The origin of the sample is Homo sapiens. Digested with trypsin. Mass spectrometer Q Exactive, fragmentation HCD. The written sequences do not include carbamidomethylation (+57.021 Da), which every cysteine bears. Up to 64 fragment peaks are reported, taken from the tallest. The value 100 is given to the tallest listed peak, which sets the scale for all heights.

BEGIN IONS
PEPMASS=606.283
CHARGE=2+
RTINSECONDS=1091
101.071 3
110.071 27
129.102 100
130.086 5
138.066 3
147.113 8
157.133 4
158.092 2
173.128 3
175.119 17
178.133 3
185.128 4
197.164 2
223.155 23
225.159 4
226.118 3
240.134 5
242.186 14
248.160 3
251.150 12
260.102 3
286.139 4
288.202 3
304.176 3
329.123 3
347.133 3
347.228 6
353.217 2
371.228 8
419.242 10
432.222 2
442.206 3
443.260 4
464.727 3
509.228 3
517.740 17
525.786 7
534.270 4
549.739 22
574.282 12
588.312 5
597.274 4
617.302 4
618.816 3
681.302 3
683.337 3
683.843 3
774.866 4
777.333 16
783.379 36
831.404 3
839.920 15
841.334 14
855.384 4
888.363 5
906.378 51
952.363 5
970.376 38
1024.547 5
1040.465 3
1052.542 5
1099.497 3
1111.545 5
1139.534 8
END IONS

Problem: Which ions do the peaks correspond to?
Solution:
- 158.092: y1-NH3
- 175.119: y1
- 225.159: b2-NH3
- 242.186: b2
- 288.202: y2
- 353.217: b3-H2O
- 371.228: b3
- 419.242: y3
- 517.740: y8-CH4SO 2+
- 534.270: y4
- 549.739: y8 2+
- 574.282: prec-CH4SO 2+
- 597.274: prec-H2O 2+
- 617.302: y5-CH4SO
- 681.302: y5
- 777.333: y6-CH4SO
- 841.334: y6
- 906.378: y7-CH4SO
- 952.363: y7-H2O
- 970.376: y7

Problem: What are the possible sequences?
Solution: LKECM[Oxidation]DMLR
Confidence in the match: 0.99

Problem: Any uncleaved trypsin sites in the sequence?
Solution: The enzyme failed to cut after K2, giving a count of 1.

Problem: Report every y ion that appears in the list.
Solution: y1, y2, y3, y4, y5, y6, y7 and y8.

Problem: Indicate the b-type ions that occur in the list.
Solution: b2 and b3.